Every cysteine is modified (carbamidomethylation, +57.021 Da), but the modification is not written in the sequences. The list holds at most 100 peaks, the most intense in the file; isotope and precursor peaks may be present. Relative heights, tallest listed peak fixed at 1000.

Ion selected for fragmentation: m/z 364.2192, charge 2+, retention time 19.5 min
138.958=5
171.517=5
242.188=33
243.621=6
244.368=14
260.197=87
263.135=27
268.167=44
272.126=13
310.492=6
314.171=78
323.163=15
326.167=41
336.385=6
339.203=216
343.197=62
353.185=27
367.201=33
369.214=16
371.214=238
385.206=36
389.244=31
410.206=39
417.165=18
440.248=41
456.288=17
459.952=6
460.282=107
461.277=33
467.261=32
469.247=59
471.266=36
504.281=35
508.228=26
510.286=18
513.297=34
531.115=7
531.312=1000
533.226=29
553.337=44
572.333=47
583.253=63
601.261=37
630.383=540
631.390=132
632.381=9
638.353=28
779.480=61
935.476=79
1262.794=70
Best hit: PVAAELK
Match confidence: 0.99
Modified residues: none
Calculated monoisotopic mass: 726.4276 Da
Explained intensity: 64%
Cleavages seen: 5 of 6
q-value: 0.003
Measured neutral mass: 726.424 Da
Peak identities: 242.188 y2-H2O+, 260.197 y2+, 268.167 b3+, 272.126 int. AAE, 314.171 int. AEL, 339.203 b4+, 385.206 int. AAEL, 389.244 y3+, 460.282 y4+, 513.297 y5-H2O+, 531.312 y5+, 630.383 y6+, 631.390 y6+ iso1

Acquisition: The sample comes from Mus musculus. Proteolysis: trypsin. Mass spectrometer: timsTOF Pro.